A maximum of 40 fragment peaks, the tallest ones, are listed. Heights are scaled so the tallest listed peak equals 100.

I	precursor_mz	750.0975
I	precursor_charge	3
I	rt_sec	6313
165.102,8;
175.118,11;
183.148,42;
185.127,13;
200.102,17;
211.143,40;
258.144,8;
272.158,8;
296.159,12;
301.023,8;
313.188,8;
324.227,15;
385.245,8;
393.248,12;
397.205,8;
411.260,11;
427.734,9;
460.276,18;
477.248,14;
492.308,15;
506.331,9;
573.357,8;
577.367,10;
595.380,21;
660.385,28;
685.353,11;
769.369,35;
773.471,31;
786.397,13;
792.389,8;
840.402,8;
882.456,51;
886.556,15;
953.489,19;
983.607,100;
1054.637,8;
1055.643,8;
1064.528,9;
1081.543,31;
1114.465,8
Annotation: 183.148 [int(PL-CO)]; 185.127 [int(AL)]; 200.102 [int(AQ)]; 211.143 [int(PL)]; 258.144 [y2-H2O]; 272.158 [int(SLA)]; 296.159 [b3]; 313.188 [int(IAQ)]; 324.227 [int(PLL)]; 385.245 [int(LSLA)]; 397.205 [b4]; 411.260 [int(PLLS)]; 460.276 [y4]; 477.248 [b9++]; 492.308 [y9++]; 573.357 [y5]; 595.380 [int(PLLSLA)]; 660.385 [y6]; 769.369 [b7]; 773.471 [y7]; 882.456 [b8]; 886.556 [y8]; 953.489 [b9]; 983.607 [y9]; 1054.637 [y10]; 1055.643 [y10 13C]; 1064.528 [b10-NH3]; 1081.543 [b10]
Proposed peptide: [Gln->pyro-Glu]-QALTDKEIAQLAPLLSLALEK
Match probability: 99%
Monoisotopic mass: 2247.2726 Da
Share of listed intensity explained: 84%
Backbone bonds with an ion: 13 of 20
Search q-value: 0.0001
Protein: Uncharacterized protein (NITMOv2_4758, A0A0K2GKH1)

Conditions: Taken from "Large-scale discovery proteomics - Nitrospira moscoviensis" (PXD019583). The sample derives from Nitrospira moscoviensis. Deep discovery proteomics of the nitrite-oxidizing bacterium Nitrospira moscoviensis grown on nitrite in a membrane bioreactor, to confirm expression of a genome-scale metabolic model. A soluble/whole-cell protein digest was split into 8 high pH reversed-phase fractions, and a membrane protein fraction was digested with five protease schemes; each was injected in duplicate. Sample details: run type: fraction series; strain: M-1; genome: NZ_CP011801.1; material: cells; medium: NOB mineral salts medium with nitrite; setting: membrane bioreactor, steady state; extract: soluble protein fraction, high pH reversed-phase fractionated; fraction: high pH fraction 7. Proteins were digested with trypsin. Acquisition was done on Q Exactive.